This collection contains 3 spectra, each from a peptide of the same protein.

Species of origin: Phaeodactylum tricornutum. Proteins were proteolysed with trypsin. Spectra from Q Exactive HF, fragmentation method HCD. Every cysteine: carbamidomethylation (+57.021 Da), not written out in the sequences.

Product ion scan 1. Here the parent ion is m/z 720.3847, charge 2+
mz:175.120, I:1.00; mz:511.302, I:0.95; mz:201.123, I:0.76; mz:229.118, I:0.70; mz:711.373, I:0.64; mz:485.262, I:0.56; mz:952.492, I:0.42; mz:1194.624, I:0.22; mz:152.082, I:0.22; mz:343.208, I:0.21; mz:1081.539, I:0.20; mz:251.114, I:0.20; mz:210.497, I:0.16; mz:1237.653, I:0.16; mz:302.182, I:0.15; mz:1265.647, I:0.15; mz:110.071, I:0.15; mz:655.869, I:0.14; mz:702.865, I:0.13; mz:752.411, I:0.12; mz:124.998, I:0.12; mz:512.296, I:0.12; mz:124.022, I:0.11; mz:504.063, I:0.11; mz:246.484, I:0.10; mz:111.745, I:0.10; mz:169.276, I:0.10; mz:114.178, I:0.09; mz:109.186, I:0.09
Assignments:
175.120 → y1
343.208 → y3
511.302 → y5
485.262 → y9^2
655.869 → y12^2
229.118 → b2
1194.624 → b11
1265.647 → b12
952.492 → y9-NH3
1081.539 → y10-NH3
201.123 → a2
1237.653 → a12
711.373 → p-H2O^2
Suggested sequence: EVLESNTRPAPAR
Match confidence: 99%

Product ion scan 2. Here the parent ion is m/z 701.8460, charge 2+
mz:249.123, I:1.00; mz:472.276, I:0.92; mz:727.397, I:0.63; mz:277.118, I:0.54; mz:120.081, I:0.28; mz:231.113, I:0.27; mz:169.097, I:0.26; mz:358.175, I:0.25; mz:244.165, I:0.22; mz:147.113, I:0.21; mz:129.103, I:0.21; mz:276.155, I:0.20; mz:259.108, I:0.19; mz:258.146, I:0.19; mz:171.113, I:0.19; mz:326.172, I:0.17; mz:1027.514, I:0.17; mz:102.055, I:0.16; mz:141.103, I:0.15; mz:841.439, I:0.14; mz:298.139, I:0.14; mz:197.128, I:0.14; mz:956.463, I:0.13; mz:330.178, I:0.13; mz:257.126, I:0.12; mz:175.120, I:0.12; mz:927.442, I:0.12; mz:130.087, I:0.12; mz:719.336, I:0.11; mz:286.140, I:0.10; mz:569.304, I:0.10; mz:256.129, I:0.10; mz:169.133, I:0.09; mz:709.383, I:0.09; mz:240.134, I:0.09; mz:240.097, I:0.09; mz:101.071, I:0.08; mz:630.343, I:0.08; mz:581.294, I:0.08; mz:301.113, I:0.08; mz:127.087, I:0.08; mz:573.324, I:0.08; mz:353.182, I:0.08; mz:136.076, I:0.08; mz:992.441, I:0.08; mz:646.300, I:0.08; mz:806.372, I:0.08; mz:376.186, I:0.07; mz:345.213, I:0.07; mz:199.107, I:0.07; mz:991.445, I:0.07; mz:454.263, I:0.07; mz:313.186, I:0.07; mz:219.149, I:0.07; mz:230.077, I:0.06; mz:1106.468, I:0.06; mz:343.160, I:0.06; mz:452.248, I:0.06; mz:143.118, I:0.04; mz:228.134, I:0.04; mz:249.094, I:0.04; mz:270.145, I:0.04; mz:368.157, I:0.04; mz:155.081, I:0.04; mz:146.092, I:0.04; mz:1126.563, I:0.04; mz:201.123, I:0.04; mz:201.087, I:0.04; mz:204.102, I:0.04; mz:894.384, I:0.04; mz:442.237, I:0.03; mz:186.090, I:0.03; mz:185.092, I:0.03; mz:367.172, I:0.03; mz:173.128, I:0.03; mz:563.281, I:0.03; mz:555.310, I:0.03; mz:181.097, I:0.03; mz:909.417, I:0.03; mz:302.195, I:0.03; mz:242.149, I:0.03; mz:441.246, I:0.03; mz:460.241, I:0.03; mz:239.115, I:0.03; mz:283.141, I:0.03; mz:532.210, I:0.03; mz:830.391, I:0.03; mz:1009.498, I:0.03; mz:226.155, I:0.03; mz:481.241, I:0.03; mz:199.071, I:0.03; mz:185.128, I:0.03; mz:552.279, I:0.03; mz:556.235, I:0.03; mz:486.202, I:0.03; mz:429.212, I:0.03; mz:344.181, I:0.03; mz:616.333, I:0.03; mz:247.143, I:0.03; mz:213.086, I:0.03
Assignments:
147.113 → y1
276.155 → y2
472.276 → y4
573.324 → y5
630.343 → y6
727.397 → y7
841.439 → y8
956.463 → y9
1126.563 → y11
277.118 → b2
376.186 → b3
129.103 → y1-H2O
130.087 → y1-NH3
258.146 → y2-H2O
454.263 → y4-H2O
555.310 → y5-H2O
709.383 → y7-H2O
1009.498 → y10-H2O
259.108 → b2-H2O
358.175 → b3-H2O
429.212 → b4-H2O
102.055 → a1
249.123 → a2
127.087 → internal PG-CO
143.118 → internal VA-CO
155.081 → internal PG
169.133 → internal PV-CO
171.113 → internal VA
181.097 → internal TP-H2O
197.128 → internal PV
199.107 → internal TP
219.149 → internal FV-CO
230.077 → internal DN
247.143 → internal FV
256.129 → internal PGT
286.140 → internal VAD
301.113 → internal ADN
326.172 → internal PVE
353.182 → internal PGTP
452.248 → internal PGTPV
581.294 → internal PGTPVE
120.081 → F immonium
Suggested sequence: EFVADNPGTPVEK
Match confidence: 99%
Looks chimeric with: LAQQQIEPAEPTM(+15.99)ADDTPK/3 at m/z 700.33, with b2 185.128, y2 244.165, b3 313.186, y3 345.213, b4 441.246, y4 460.241, b5 569.304, y6 646.300, y8 894.384

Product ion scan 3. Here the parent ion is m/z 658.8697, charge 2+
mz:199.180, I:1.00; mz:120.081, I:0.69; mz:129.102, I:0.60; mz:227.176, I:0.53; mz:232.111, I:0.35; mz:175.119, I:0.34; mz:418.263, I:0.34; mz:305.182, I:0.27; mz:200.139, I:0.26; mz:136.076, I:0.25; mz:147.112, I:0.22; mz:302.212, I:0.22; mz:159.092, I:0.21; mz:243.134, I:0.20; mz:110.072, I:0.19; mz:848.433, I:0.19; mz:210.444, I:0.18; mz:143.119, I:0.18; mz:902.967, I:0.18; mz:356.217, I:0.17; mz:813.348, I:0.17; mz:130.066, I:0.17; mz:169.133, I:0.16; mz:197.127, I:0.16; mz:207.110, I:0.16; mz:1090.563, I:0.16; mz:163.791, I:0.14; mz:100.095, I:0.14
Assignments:
147.112 → y1
305.182 → y3
418.263 → y4
848.433 → y8
1090.563 → y10
227.176 → b2
356.217 → b3
129.102 → y1-H2O
199.180 → a2
Suggested sequence: ILEITDDVLASK
Match confidence: 99%

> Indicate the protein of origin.
Large ribosomal subunit protein uL10-like insertion domain-containing protein (PTTT1_LOCUS16988, A0A8J9X1H6).

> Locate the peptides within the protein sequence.
EFVADNPGTPVEK (65-77), EVLESNTRPAPAR (100-112), ILEITDDVLASK (203-214).

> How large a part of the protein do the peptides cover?
38 of 273 residues, which is 14%.